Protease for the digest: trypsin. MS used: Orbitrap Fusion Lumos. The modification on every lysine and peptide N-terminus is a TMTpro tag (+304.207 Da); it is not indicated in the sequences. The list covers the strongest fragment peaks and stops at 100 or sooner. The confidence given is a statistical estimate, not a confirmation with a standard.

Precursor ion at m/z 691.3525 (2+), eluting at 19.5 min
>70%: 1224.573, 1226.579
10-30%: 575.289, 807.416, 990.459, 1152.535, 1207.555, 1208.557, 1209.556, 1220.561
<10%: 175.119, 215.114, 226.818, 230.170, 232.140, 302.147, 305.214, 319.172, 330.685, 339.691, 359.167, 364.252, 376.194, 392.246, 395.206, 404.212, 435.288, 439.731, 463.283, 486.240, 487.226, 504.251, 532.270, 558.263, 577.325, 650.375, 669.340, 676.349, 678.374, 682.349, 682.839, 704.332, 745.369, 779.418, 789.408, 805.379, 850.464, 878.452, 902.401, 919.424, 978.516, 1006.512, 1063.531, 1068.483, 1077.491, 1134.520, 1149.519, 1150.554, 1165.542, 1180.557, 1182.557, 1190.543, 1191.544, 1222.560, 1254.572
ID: SANTEAQGSGR
Certainty: secure
Theoretical neutral mass: 1380.6918 Da
Precursor mass error: -1.0 ppm
Intensity explained: 32%
Measured neutral mass: 1380.690 Da
Assigned peaks:
* 175.119 = y1
* 215.114 = y2-NH3
* 232.140 = y2
* 302.147 = y3-NH3
* 305.214 = intact tag
* 319.172 = y3
* 359.167 = y4-NH3
* 364.252 = a1
* 376.194 = y4
* 392.246 = b1
* 435.288 = a2
* 463.283 = b2
* 486.240 = y5-H2O
* 487.226 = y5-NH3
* 504.251 = y5
* 558.263 = y6-NH3
* 575.289 = y6
* 577.325 = b3
* 650.375 = a4
* 678.374 = b4
* 682.349 = precursor-H2O++
* 682.839 = precursor-NH3++
* 704.332 = y7
* 779.418 = a5
* 789.408 = b5-H2O
* 805.379 = y8
* 807.416 = b5
* 878.452 = b6
* 902.401 = y9-NH3
* 919.424 = y9
* 978.516 = a7
* 990.459 = y10
* 1006.512 = b7
* 1063.531 = b8
* 1150.554 = b9